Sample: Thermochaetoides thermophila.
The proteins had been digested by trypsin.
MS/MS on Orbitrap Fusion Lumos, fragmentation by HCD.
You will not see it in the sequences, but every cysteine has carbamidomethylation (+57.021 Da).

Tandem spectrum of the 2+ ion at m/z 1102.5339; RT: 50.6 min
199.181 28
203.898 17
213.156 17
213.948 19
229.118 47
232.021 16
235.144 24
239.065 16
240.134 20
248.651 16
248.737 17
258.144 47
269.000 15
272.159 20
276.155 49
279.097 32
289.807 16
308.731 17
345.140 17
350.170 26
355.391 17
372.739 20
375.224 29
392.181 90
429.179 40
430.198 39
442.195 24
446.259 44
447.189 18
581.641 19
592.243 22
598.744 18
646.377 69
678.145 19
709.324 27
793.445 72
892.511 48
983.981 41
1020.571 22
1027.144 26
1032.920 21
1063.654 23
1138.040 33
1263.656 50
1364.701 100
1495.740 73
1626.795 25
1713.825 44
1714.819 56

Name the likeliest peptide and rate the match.
1. LDYVSMMTNEQVFSLAVEK: 99%

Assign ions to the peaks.
b2 = 229.118, y2-H2O = 258.144, internal SLA = 272.159, y2 = 276.155, internal DY = 279.097, internal TNE = 345.140, internal YVS = 350.170, y3 = 375.224, b3 = 392.181, y4 = 446.259, y6 = 646.377, b6 = 709.324, y7 = 793.445, y8 = 892.511, y9 = 1020.571, y11 = 1263.656, y12 = 1364.701, y13 = 1495.740, y14 = 1626.795, y15 = 1713.825, y15 M+1 = 1714.819

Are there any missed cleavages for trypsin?
None.

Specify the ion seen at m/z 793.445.
The peak at m/z 793.445 is the ion y7, which here means the last 7 residues (FSLAVEK), charge 1+.